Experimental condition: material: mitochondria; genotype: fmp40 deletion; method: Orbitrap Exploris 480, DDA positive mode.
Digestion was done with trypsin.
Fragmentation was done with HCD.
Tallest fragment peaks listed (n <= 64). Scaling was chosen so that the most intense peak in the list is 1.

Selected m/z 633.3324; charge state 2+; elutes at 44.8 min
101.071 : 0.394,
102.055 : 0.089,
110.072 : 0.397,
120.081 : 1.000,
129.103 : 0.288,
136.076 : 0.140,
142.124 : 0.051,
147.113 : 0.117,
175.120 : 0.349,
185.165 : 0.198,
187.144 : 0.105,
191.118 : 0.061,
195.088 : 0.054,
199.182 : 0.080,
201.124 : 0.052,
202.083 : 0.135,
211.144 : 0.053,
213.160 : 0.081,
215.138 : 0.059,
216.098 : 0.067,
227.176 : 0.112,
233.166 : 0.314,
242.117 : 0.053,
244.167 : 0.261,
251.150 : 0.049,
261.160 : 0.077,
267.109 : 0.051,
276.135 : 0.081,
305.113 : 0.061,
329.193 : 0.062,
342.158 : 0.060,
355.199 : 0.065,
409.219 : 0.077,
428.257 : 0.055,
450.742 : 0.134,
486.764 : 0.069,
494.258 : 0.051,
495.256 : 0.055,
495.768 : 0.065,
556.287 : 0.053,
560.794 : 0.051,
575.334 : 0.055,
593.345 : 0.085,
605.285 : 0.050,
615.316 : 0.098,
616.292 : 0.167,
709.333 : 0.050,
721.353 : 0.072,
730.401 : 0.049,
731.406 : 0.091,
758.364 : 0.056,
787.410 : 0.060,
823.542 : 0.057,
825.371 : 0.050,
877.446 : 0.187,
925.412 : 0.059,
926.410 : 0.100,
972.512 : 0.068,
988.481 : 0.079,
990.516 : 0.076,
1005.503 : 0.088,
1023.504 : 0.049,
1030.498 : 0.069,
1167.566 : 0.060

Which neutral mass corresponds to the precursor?
1264.650 Da = 2 × (m/z − 1.00728).

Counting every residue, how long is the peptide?
Peptide length = 11 residues.

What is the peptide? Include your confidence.
FLQGVNSFEPK, probability 0.99

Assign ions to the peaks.
Q immonium at 101.07, E immonium at 102.06, F immonium at 120.08, y1-H2O at 129.10, y1 at 147.11, a2 at 233.17, y2 at 244.17, b2 at 261.16, y3-H2O at 355.20, y6 at 721.35, y8 at 877.45, y9-NH3 at 988.48, y9 at 1005.50

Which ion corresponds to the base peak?
Ion: F immonium. m/z: 120.081. Corresponds to the immonium ion of phenylalanine.

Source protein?
A-factor-processing enzyme (STE23, Q06010), residues 655 to 665.

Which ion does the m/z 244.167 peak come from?
Peak at m/z 244.167, assigned y2: the last 2 residues (PK), charge 1+.

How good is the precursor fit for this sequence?
From the calculated m/z, 633.3299, an error of +4.0 ppm follows.